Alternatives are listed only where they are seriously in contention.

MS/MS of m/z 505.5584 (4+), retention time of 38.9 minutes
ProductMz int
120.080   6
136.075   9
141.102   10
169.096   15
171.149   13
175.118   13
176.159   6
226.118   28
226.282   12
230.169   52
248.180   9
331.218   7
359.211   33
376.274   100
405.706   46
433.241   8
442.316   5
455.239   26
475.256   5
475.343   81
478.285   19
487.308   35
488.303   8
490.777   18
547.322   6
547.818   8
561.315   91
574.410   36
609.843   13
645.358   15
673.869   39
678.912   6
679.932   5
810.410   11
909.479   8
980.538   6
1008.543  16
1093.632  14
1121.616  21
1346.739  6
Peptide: [TMT6plex]-HRDGDVVLPAGVVVK[TMT6plex]
Confidence: firm, 99%
Competing matches: nothing close
PTMs: a TMT 6/10/11-plex tag on the N-terminus and a TMT 6/10/11-plex tag on K15 | Calculated mass: 2018.2042 Da | Precursor mass error: +0.1 ppm | Intensity explained: 74% | Protein: Smad nuclear-interacting protein 1 (SNIP1, Q8TAD8) | Location: 16-30 | Taxon: Homo sapiens | Neutral mass: 2018.204 Da | Residues the ladder does not order: H1-R2, D3-D5
Ion assignments:
141.102 → internal PA-CO
169.096 → internal PA
175.118 → b2(3+)
226.118 → internal PAG
230.169 → whole tag
376.274 → y1
405.706 → b5(2+)
455.239 → b6(2+)
475.343 → y2
561.315 → b8(2+)
574.410 → y3
609.843 → b9(2+)
645.358 → b10(2+)
673.869 → b11(2+)
810.410 → b5
909.479 → b6
1008.543 → b7
1093.632 → a8
1121.616 → b8
1346.739 → b11

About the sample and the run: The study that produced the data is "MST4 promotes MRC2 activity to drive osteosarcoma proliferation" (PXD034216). Biological source: Homo sapiens. enzyme=trypsin. Which instrument and fragmentation? Orbitrap Fusion and HCD.